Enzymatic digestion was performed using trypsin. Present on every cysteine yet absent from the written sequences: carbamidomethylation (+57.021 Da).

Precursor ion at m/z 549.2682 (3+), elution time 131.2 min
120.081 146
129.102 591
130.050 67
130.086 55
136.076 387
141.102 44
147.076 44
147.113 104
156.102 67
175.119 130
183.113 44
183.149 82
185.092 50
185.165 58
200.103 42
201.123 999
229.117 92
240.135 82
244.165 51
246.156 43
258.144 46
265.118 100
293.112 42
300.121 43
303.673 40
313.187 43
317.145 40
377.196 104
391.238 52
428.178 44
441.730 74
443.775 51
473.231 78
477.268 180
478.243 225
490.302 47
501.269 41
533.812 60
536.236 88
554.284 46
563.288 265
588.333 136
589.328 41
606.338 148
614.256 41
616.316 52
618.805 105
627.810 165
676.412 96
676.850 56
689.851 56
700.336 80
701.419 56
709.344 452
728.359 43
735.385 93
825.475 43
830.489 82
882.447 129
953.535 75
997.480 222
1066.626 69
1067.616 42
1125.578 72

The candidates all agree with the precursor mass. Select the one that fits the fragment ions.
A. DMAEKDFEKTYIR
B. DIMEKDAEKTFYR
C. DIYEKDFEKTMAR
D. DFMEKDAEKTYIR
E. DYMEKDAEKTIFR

C (DIYEKDFEKTMAR).

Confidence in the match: very high
Fragment matches: y1 at 175.119, y2 at 246.156, y3 at 377.196, y4 at 478.243, y5 at 606.338, y5++ at 303.673, y6 at 735.385, y7 at 882.447, y7++ at 441.730, y8 at 997.480, y9 at 1125.578, y9++ at 563.288, y10++ at 627.810, y11++ at 709.344, y11+++ at 473.231, b2 at 229.117, y5-H2O at 588.333, y9-H2O++ at 554.284, y10-H2O++ at 618.805, y11-H2O++ at 700.336, a2 at 201.123, internal EK-H2O at 240.135, internal EK at 258.144, internal YE-CO at 265.118, internal YE at 293.112, internal YEKD at 536.236, imm. F at 120.081, imm. Y at 136.076